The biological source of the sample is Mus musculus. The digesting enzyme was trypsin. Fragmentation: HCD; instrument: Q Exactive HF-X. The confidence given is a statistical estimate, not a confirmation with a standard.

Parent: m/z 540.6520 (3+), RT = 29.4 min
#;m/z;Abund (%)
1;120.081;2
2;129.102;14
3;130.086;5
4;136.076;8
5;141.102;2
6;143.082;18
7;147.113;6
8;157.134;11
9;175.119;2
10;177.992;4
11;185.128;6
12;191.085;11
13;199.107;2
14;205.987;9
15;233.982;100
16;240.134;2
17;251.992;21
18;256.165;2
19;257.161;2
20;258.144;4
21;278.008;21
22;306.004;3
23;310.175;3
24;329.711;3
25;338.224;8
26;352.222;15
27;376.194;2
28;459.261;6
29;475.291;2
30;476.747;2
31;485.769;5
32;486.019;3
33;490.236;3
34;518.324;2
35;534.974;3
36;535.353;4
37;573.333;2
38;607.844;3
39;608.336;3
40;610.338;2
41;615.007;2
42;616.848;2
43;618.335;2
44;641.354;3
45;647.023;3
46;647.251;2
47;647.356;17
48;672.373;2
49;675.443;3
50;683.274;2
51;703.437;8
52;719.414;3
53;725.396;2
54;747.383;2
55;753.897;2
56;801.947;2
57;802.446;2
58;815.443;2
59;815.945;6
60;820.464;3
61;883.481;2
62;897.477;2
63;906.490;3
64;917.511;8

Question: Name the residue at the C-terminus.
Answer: Lysine (K).

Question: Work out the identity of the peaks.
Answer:
m/z 129.102: y1-18
m/z 130.086: y1-17
m/z 147.113: y1
m/z 257.161: y2-18
m/z 258.144: y2-17
m/z 352.222: b6^2
m/z 459.261: y8^2
m/z 475.291: y4
m/z 485.769: y9-18^2
m/z 518.324: b4-17
m/z 534.974: parent-17^3
m/z 535.353: b4
m/z 573.333: b10^2
m/z 607.844: b11-18^2
m/z 608.336: b11-17^2
m/z 616.848: b11^2
m/z 675.443: a6
m/z 703.437: b6
m/z 719.414: y6
m/z 802.446: y7-18
m/z 820.464: y7
m/z 917.511: y8

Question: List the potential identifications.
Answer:
#1 KLRHPAPTMLSIQK	99%

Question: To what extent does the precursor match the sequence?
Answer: Calculation gives m/z 540.6520, hence an error of 0.0 ppm.

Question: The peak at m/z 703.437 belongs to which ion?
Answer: m/z 703.437 = b6; the first 6 residues (KLRHPA), charge 1+.

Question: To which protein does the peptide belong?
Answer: Transcription elongation regulator 1 (Tcerg1, Q8CGF7), residues 588 to 601.